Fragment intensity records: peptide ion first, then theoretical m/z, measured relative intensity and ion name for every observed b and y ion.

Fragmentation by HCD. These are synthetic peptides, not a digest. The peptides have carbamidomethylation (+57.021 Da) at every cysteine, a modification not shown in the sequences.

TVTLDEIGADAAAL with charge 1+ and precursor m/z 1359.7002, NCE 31
201.123; 432 b2
302.171; 484 b3
415.255; 207 b4
530.282; 571 b5
659.325; 1000 b6
701.383; 190 y8
772.409; 490 b7
829.430; 231 b8
1015.494; 205 b10
1086.531; 163 b11

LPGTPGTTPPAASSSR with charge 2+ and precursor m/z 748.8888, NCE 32
175.119; 84 y1
211.144; 71 b2
369.213; 306 b4
386.701; 76 y8++
564.786; 377 y12++
615.310; 75 y13++
675.342; 98 y7
692.347; 245 y15++
772.395; 602 y8
873.442; 331 y9
974.490; 64 y10
1031.512; 124 y11
1128.564; 1000 y12
1286.634; 191 y14

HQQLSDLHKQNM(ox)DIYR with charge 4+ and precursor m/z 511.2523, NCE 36
175.119; 448 y1
266.125; 742 b2
297.653; 112 b5++
338.182; 1000 y2
394.183; 825 b3
407.533; 193 y9+++
445.228; 189 y10+++
451.266; 956 y3
480.238; 46 b8++
507.267; 354 b4
531.248; 108 b13+++
542.266; 232 y8++
544.286; 57 b9++
566.293; 956 y4
608.315; 250 b10++
610.796; 381 y9++
665.337; 59 b11++
667.338; 63 y10++
709.326; 714 b6
713.329; 61 y5
822.410; 170 b7
827.372; 135 y6
955.430; 191 y7
1083.525; 68 y8

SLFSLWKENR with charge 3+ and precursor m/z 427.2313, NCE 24
175.119; 7 y1
201.123; 97 b2
273.653; 4 y4++
289.162; 37 y2
348.192; 15 b3
366.693; 40 y5++
418.204; 45 y3
423.235; 79 y6++
435.224; 1 b4
466.751; 176 y7++
540.285; 1000 y8++
546.299; 87 y4
548.308; 3 b5
596.827; 50 y9++
732.379; 81 y5
734.387; 4 b6
845.463; 22 y6
932.495; 11 y7

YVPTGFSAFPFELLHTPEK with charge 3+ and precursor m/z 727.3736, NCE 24
147.113; 18 y1
263.139; 287 b2
373.208; 73 y3
419.245; 17 y7++
474.256; 61 y4
605.827; 102 y10++
611.315; 58 y5
665.329; 30 b6
679.361; 32 y11++
714.880; 28 y12++
724.399; 33 y6
758.396; 78 y13++
831.930; 40 y14++
837.483; 28 y7
860.441; 227 y15++
910.965; 188 y16++
959.491; 1000 y17++
966.525; 16 y8
1210.647; 132 y10
1357.715; 36 y11

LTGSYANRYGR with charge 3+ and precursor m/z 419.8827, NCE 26
175.119; 40 y1
215.139; 79 b2
368.696; 13 y6++
395.204; 17 y3
450.228; 40 y7++
493.744; 59 y8++
513.754; 23 b9++
522.255; 1000 y9++
522.256; 1000 b5
572.778; 817 y10++

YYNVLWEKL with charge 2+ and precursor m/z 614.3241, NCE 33
132.102; 110 y1
260.197; 1000 y2
327.134; 701 b2
389.239; 434 y3
441.177; 782 b3
540.245; 141 b4
575.319; 894 y4
653.329; 57 b5
688.403; 666 y5
787.471; 251 y6
839.409; 46 b6
901.514; 984 y7
968.451; 44 b7
1064.578; 296 y8

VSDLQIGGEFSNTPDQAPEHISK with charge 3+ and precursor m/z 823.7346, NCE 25
147.113; 32 y1
187.108; 137 b2
234.145; 110 y2
302.135; 468 b3
347.229; 52 y3
355.695; 29 y6++
391.214; 13 y7++
415.219; 223 b4
455.243; 29 y8++
484.288; 61 y4
543.277; 307 b5
561.283; 341 y10++
611.807; 51 y11++
656.361; 234 b6
668.828; 21 y12++
710.383; 313 y6
712.344; 76 y13++
713.383; 52 b7
781.420; 112 y7
785.878; 93 y14++
850.400; 39 y15++
878.910; 146 y16++
907.421; 1000 y17++
909.479; 73 y8
963.963; 624 y18++
1024.506; 50 y9
1027.993; 293 y19++
1046.515; 27 b10
1084.535; 75 y20++
1118.529; 14 b21++
1121.559; 454 y10
1133.547; 45 b11
1142.048; 140 y21++
1185.564; 101 y22++
1222.606; 58 y11
1247.590; 16 b12
1336.649; 38 y12
1348.638; 31 b13
1423.681; 36 y13
1570.750; 16 y14

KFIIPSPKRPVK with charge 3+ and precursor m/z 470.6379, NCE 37
147.113; 65 y1
246.181; 11 y2
276.171; 41 b2
343.234; 57 y3
362.745; 261 y6++
389.255; 100 b3
406.261; 126 y7++
454.787; 296 y8++
499.335; 106 y4
502.339; 221 b4
511.329; 74 y9++
567.872; 10 y10++
627.430; 130 y5
641.406; 19 y11++
686.424; 5 b6
724.483; 609 y6
811.515; 242 y7
908.568; 1000 y8
1021.652; 93 y9
1134.736; 6 y10